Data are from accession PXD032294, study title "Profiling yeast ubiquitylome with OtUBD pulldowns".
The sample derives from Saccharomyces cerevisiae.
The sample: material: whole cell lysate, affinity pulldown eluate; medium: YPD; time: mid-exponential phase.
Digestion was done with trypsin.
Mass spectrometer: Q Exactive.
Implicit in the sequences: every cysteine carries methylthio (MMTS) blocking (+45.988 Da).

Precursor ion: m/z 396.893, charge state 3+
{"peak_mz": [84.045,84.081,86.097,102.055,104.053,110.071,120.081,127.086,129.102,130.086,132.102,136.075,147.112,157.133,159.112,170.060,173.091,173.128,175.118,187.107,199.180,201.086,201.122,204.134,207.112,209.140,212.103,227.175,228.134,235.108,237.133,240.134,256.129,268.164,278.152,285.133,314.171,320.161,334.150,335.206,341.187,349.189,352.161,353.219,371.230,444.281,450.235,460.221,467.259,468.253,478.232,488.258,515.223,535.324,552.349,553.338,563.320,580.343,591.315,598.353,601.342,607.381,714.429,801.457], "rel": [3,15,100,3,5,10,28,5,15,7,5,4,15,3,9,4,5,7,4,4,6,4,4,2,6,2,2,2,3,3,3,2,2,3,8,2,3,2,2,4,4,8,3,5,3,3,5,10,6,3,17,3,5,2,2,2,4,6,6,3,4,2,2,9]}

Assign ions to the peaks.
- 84.045: immonium E-H2O
- 84.081: immonium K-NH3
- 86.097: immonium L/I
- 102.055: a1
- 104.053: immonium M
- 129.102: y1-H2O
- 130.086: y1-NH3
- 147.112: y1
- 173.091: internal EA-CO
- 199.180: internal LL-CO
- 201.086: internal EA
- 227.175: internal LL
- 228.134: internal LN
- 240.134: b2-H2O
- 278.152: y2
- 314.171: internal LEA
- 349.189: y3
- 353.219: b3-H2O
- 371.230: b3
- 460.221: y4-H2O
- 467.259: b4-H2O
- 478.232: y4
- 580.343: b5-H2O
- 591.315: y5
- 598.353: b5

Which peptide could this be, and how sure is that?
EKLNLLEAMK
Confidence: 0.99